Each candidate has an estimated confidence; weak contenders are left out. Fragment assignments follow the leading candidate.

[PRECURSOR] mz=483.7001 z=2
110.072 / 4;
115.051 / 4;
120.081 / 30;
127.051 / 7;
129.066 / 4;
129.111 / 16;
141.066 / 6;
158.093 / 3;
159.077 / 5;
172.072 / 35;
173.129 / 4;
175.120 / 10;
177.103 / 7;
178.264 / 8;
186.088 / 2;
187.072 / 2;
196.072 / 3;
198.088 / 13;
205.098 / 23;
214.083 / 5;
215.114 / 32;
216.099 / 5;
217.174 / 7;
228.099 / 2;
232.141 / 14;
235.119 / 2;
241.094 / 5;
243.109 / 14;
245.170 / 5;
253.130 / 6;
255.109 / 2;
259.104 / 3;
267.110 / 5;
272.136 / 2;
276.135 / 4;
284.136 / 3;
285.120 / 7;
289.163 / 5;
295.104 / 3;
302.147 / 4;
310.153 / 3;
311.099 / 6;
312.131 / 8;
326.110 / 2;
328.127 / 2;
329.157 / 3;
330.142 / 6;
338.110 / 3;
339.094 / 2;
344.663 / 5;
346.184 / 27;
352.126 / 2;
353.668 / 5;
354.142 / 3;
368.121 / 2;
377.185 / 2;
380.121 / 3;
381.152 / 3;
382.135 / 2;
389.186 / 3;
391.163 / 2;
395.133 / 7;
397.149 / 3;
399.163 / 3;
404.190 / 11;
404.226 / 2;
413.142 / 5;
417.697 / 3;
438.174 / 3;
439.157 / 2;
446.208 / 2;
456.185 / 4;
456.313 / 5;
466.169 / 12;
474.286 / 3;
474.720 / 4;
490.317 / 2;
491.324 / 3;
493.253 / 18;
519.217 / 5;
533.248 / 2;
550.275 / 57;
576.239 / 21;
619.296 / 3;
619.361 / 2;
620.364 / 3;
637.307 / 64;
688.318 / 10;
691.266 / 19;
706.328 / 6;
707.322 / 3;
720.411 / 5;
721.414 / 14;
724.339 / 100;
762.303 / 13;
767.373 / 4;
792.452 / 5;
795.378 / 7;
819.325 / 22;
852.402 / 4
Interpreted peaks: 175.120: y1+ +R | 232.141: y2+ +G | 404.190: y4+ +GD | 519.217: y5+ +D | 576.239: y6+ +G | 691.266: y7+ +D | 762.303: y8+ +A | 819.325: y9+ +G | 205.098: b2+ +FG | 276.135: b3+ +A | 391.163: b4+ +D | 158.093: y1-NH3+ | 215.114: y2-NH3+ | 329.157: y3-H2O+ | 330.142: y3-NH3+ | 177.103: a2+ | 120.081: Imm-F
Assignment: FGADGDGDGR
Estimated confidence: near certain, 99%
Mods: none; Chemical formula: C38H55N13O17; Calculated mass: 965.3839 Da; Cleavages seen: 8 of 9; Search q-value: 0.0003; Order taken from the database: G7-D8

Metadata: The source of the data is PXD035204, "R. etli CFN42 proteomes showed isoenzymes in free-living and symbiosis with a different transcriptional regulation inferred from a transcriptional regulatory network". The sample under study is from Rhizobium etli CFN 42. Sample conditions: strain: CFN42; material: free-living cells; setting: free-living culture; time: 6 h growth; medium: minimal medium with ammonium chloride and succinate. Protease used: trypsin. Tandem mass spectra were obtained on LTQ by means of HCD fragmentation.